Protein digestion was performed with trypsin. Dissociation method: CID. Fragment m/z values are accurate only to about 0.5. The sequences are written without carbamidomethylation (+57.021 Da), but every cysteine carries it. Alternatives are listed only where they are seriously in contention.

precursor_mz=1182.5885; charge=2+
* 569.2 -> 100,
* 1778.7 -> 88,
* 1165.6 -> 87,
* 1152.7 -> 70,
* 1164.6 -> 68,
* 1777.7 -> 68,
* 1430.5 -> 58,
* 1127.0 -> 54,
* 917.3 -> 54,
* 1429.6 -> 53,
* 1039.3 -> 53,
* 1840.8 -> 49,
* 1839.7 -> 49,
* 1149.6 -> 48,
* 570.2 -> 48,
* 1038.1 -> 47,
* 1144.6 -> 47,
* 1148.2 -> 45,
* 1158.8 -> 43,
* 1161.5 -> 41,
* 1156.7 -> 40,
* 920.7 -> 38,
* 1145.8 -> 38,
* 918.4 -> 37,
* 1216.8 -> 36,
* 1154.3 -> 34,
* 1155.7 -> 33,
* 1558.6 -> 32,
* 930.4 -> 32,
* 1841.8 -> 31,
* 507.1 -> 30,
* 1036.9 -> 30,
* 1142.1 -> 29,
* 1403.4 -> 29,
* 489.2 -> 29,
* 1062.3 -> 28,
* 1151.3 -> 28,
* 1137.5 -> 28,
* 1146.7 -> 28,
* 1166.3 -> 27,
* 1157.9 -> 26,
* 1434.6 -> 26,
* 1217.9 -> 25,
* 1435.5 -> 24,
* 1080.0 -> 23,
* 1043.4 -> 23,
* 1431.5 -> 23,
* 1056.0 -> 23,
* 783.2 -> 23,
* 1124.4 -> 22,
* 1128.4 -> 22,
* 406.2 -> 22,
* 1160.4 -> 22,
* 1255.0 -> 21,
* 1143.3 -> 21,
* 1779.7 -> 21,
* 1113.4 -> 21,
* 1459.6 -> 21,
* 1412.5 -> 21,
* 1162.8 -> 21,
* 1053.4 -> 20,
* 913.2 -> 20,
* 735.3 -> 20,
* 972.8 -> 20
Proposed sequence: [Gln->pyro-Glu]-QPQSTPLTVEEQIM[Oxidation]TIYTGTK
Match probability: 0.90
PTMs: cyclisation to pyroglutamate on the N-terminus and oxidation on M14 | Molecular formula: C103H166N24O37S | Theoretical neutral mass: 2363.1566 Da | Mass error: +2.5 ppm | Share of listed intensity explained: 36% | Cleavages seen: 9 of 20 | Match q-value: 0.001 | Residues whose order the peaks leave open: P2-T5, P6-L7, T8-V9, E10-Q12, T15-I16, T18-K21
Annotated peaks: 406.2 -> y4, 507.1 -> b5-H2O, 569.2 -> y5, 570.2 -> y5 13C, 735.3 -> b7, 783.2 -> y7, 913.2 -> y8-NH3, 917.3 -> b9-H2O, 918.4 -> b9-H2O 13C, 920.7 -> y16^2+, 930.4 -> y8, 1043.4 -> y9, 1127.0 -> y20^2+, 1412.5 -> y12-NH3, 1429.6 -> y12, 1430.5 -> y12 13C, 1434.6 -> b13, 1435.5 -> b13 13C, 1777.7 -> b16-H2O, 1839.7 -> y16, 1840.8 -> y16 13C